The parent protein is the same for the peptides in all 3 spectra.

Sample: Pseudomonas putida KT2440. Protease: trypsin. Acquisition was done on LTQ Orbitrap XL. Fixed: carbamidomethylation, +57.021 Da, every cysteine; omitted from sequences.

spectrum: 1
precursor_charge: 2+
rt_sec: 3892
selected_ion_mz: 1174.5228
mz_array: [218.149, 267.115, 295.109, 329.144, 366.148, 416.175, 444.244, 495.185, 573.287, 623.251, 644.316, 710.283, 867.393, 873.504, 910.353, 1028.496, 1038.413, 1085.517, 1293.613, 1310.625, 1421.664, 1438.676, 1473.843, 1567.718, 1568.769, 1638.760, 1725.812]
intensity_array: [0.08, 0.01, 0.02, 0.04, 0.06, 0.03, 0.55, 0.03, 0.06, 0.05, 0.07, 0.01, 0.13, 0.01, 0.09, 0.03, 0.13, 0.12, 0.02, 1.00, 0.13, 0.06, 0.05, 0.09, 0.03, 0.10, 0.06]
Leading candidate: MYAEQSAEQPQGGAQQAEPEAK (99%)
What each peak is: 218.149 is y2; 267.115 is a2; 295.109 is b2; 329.144 is AEQ internal; 366.148 is b3; 416.175 is AEQS internal; 444.244 is y4; 495.185 is b4; 573.287 is y5; 623.251 is b5; 644.316 is y6; 710.283 is b6; 910.353 is b8; 1028.496 is y10; 1038.413 is b9; 1085.517 is y11; 1293.613 is y13-NH3; 1310.625 is y13; 1421.664 is y14-NH3; 1438.676 is y14; 1567.718 is y15; 1638.760 is y16; 1725.812 is y17

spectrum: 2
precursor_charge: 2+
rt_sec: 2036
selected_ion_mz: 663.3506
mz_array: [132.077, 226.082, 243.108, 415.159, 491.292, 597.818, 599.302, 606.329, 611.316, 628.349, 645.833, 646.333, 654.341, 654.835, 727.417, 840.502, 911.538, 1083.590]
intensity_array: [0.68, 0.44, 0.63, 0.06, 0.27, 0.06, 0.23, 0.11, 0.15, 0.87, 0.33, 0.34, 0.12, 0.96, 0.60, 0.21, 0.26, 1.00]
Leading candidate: NQGDALVHSTRK (99%)
What each peak is: 226.082 is b2-NH3; 243.108 is b2; 415.159 is b4; 491.292 is y4; 597.818 is y11-NH3 2+; 606.329 is y11 2+; 628.349 is y5; 654.341 is prec-H2O 2+; 654.835 is prec-NH3 2+; 727.417 is y6; 840.502 is y7; 911.538 is y8; 1083.590 is y10

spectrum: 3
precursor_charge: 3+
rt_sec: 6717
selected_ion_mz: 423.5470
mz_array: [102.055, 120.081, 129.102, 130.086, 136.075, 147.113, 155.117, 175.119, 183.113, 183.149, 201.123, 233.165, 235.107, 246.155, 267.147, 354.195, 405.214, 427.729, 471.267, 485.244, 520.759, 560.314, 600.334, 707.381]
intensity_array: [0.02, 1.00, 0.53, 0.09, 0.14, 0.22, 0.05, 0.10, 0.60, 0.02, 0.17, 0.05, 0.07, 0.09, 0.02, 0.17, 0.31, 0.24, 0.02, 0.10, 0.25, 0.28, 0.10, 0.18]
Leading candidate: EVADFFGKEAR (99%)
What each peak is: 102.055 is a1; 120.081 is imm(F); 175.119 is y1; 201.123 is a2; 246.155 is y2; 354.195 is y6 2+; 427.729 is y7 2+; 485.244 is y8 2+; 520.759 is y9 2+; 560.314 is y5; 707.381 is y6

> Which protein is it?
Chaperone protein DnaK (dnaK, Q88DU2).

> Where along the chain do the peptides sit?
EVADFFGKEAR (352-362), NQGDALVHSTRK (537-548), MYAEQSAEQPQGGAQQAEPEAK (602-623).

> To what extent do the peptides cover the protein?
Of 641 residues, they cover 45 (7%).